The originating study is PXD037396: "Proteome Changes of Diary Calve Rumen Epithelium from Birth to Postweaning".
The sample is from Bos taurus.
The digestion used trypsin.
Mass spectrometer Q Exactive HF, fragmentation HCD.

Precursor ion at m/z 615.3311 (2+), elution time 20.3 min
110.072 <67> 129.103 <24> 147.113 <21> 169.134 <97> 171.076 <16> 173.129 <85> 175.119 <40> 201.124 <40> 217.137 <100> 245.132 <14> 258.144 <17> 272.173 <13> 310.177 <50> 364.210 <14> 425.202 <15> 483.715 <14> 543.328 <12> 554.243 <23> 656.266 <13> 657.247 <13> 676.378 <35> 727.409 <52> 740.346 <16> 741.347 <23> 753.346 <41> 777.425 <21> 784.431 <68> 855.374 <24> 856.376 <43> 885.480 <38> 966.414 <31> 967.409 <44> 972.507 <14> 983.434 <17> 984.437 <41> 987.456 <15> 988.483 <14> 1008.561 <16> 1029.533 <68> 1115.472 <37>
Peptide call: SLGSTGPSGTLPR, 0.99
PTMs: none
Molecular formula: C51H88N16O19
Monoisotopic mass: 1228.6412 Da
Explained intensity: 34%
Cleavages seen: 8 of 12
Protein: Protein phosphatase 1 regulatory subunit 13 like (PPP1R13L, F6RNH4)
Precursor neutral mass: 1228.648 Da
Order not fixed by the main ion series: S1-L2, P7-S8, G9-L11
Interpreted peaks:
y1: 175.119
y2: 272.173
y5: 543.328
y7: 727.409
y7^2: 364.210
y8: 784.431
y9: 885.480
y10: 972.507
y11: 1029.533
b2: 201.124
b3: 258.144
a2: 173.129
Apparently also in the isolation window: IMQDSVEDYK [z=2] - y1 147.113, b2 245.132, y2 310.177, y3 425.202, y4 554.243, y6 740.346, y7 855.374, y8 983.434